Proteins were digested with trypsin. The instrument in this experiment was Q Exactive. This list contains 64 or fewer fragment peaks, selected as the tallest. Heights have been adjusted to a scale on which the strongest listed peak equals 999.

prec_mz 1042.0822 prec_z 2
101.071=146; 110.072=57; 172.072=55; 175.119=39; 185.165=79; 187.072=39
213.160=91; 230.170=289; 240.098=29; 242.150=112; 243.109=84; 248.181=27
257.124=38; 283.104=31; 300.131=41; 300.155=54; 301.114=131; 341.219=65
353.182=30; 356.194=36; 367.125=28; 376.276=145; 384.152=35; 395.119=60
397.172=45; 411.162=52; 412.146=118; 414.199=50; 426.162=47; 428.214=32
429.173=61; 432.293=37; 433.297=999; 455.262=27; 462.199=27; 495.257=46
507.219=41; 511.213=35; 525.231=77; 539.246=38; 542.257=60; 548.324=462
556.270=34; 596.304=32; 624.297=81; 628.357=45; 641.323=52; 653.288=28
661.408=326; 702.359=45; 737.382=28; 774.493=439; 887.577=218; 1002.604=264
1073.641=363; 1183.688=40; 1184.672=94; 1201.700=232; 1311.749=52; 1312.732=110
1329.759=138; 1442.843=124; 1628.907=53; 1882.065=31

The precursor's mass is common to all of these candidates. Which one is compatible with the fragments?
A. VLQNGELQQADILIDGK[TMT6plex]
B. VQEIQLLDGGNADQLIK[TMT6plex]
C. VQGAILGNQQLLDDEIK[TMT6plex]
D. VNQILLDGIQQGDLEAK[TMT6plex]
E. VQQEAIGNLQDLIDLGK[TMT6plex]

Candidate A: VLQNGELQQADILIDGK[TMT6plex]. Number of matched b and y ions: 16 for A, 1 for B, 2 for C, 3 for D and 8 for E.

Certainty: very high, 99%
Ions assigned:
376.276 y1
433.297 y2
548.324 y3
661.408 y4
774.493 y5
887.577 y6
1002.604 y7
1073.641 y8
1201.700 y9
1329.759 y10
1442.843 y11
1628.907 y13
213.160 b2
341.219 b3
455.262 b4
641.323 b6
1183.688 y9-H2O
1184.672 y9-NH3
1311.749 y10-H2O
1312.732 y10-NH3
495.257 b5-NH3
624.297 b6-NH3
737.382 b7-NH3
185.165 a2
172.072 int. NG
187.072 int. GE
242.150 int. LQ
243.109 int. QN
257.124 int. QQ
283.104 int. NGE-H2O
300.131 int. QNG
300.155 int. GEL
301.114 int. NGE
356.194 int. LQN
414.199 int. NGEL
428.214 int. GELQ
429.173 int. QNGE
101.071 imm Q
230.170 tag ion